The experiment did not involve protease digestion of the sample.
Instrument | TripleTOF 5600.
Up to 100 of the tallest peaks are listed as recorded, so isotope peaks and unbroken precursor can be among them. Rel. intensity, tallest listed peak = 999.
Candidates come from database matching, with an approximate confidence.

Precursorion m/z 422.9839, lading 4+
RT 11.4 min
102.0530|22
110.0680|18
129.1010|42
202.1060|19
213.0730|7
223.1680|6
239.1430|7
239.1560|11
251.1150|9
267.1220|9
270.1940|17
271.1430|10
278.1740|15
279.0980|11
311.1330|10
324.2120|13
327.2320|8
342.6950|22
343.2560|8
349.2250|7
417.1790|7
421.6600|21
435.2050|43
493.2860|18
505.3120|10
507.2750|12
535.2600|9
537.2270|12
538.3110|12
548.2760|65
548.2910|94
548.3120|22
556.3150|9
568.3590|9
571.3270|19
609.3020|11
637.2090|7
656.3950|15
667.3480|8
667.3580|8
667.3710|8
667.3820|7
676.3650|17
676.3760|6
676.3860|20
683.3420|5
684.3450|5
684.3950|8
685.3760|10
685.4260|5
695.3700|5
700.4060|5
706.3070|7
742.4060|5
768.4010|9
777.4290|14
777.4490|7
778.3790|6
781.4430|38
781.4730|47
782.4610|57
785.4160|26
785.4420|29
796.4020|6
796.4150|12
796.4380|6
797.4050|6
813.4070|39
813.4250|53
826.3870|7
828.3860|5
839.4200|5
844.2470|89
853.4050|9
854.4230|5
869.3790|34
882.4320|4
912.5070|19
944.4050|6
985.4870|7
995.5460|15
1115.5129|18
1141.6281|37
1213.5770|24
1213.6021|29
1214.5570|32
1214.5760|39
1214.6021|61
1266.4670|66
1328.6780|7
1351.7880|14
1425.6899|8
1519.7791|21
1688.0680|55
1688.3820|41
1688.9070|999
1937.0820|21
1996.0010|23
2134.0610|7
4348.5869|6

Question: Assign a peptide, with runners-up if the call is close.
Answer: ERLREEVTKLRME
Reliability: confident, 99%

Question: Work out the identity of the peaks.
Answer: {"102.0530": "a1", "278.1740": "b4 2+", "279.0980": "y2", "342.6950": "b5 2+", "435.2050": "y3", "507.2750": "b8 2+", "538.3110": "b4-NH3", "548.2910": "y4", "571.3270": "b9 2+", "667.3580": "b5-NH3", "676.3860": "y5", "777.4290": "y6", "785.4420": "a6", "796.4020": "b6-NH3", "797.4050": "b6-NH3 13C", "813.4250": "b6", "912.5070": "b7", "995.5460": "b8-H2O", "1141.6281": "b9", "1688.9070": "precursor"}